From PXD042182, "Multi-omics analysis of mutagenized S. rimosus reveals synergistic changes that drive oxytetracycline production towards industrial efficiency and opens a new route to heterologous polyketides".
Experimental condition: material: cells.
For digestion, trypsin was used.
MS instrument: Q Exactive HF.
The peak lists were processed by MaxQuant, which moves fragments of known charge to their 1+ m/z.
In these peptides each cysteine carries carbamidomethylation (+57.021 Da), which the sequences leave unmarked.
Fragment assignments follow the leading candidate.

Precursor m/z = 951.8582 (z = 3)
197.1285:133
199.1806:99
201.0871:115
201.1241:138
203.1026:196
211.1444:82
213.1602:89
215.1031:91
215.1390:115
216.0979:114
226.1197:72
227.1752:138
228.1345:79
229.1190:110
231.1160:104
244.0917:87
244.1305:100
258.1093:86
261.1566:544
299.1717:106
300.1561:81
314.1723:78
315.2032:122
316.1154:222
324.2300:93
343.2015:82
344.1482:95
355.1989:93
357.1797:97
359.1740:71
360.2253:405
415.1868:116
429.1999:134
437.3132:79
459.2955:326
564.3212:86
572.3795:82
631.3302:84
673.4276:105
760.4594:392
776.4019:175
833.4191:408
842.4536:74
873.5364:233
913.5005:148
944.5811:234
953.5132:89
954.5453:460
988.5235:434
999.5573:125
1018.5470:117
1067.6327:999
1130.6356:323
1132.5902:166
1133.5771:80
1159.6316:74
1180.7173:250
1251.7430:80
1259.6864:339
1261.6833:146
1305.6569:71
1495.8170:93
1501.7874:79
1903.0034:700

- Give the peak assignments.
    261.1566 y2 +NK
  360.2253 y3 +V
  459.2955 y4 +V
  572.3795 y5 +L
  673.4276 y6 +T
  760.4594 y7 +S
  873.5364 y8 +L
  944.5811 y9 +A
  1130.6356 y11 +GE
  1259.6864 y12 +E
  231.1160 b2 +VM
  359.1740 b3 +Q
  631.3302 b6 +SGK
  954.5453 b9 +PLL
  1067.6327 b10 +I
  1180.7173 b11 +I
  1251.7430 b12 +A
  1495.8170 b14 +ED
  244.1305 y2-NH3
  343.2015 y3-NH3
  1132.5902 b22-H2O(2+)
  197.1285 TL-H2O internal
  199.1806 LL-CO internal
  201.0871 AE internal
  201.1241 LS internal
  211.1444 PL internal
  213.1602 LV internal
  215.1031 DV internal
  215.1390 TL internal
  216.0979 QS internal
  227.1752 LL internal
  229.1190 VE internal
  258.1093 GEA internal
  314.1723 IAE internal
  316.1154 AED internal
  324.2300 PLL internal
  344.1482 EDV internal
  415.1868 AEDV internal
  429.1999 IAED internal
  437.3132 PLLI internal

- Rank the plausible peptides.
  VMQSGKPLLIIAEDVEGEALSTLVVNK
Est. probability: 99%

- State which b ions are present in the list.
  b2, b3, b6, b9, b10, b11, b12 and b14.

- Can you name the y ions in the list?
  y2, y3, y4, y5, y6, y7, y8, y9, y11 and y12.

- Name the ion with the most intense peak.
  At m/z 1067.6327 the ion is b10, which denotes the first 10 residues (VMQSGKPLLI), charge 1+.

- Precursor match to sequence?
  Taking 951.8596 as the calculated m/z, the error equals -1.4 ppm.